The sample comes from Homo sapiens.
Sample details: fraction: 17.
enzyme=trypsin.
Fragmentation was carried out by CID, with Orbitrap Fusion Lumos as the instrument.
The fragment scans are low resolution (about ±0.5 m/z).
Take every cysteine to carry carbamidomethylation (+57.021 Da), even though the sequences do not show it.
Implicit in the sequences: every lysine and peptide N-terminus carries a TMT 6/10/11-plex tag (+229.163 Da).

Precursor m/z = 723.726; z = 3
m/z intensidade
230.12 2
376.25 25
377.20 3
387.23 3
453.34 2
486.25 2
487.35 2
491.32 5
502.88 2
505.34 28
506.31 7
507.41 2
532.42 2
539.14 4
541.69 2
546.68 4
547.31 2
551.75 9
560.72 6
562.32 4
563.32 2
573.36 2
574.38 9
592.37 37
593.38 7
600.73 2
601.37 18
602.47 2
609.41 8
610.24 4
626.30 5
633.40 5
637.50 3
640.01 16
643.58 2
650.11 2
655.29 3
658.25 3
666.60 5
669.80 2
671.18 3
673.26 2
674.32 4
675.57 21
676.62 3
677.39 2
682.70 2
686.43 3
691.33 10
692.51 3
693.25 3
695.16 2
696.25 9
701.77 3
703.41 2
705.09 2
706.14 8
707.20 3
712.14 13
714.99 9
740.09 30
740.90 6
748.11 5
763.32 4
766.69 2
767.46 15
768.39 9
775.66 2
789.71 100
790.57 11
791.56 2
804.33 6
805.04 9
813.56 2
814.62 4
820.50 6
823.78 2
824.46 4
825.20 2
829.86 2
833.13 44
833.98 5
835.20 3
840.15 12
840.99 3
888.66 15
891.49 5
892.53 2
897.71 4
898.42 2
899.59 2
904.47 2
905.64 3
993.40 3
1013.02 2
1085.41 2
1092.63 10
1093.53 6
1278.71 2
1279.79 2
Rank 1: YNFIPEVWAEVSEK (secure, 99%)
Chemical formula: C97[13C]8H155N19[15N]2O28; Bonds covered: 8 of 13; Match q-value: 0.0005; From protein: Serine/threonine-protein kinase Chk2 (CHEK2, O96017); Location: 445-458; Organism: Homo sapiens; Observed mass: 2168.156 Da; Order taken from the database: Y1-I4, P5-V7
Fragment ions: 376.25 is y1 | 377.20 is y1 isotope | 487.35 is y2-H2O | 505.34 is y2 | 506.31 is y2 isotope | 574.38 is y3-H2O | 592.37 is y3 | 593.38 is y3 isotope | 640.01 is b8(2+) | 675.57 is b9(2+) | 691.33 is y4 | 692.51 is y4 isotope | 740.09 is b10(2+) | 767.46 is b4 | 768.39 is b4 isotope | 789.71 is b11(2+) | 820.50 is y5 | 833.13 is b12(2+) | 888.66 is b13-H2O(2+) | 891.49 is y6 | 892.53 is y6 isotope | 1092.63 is b7 | 1093.53 is b7 isotope | 1278.71 is b8 | 1279.79 is b8 isotope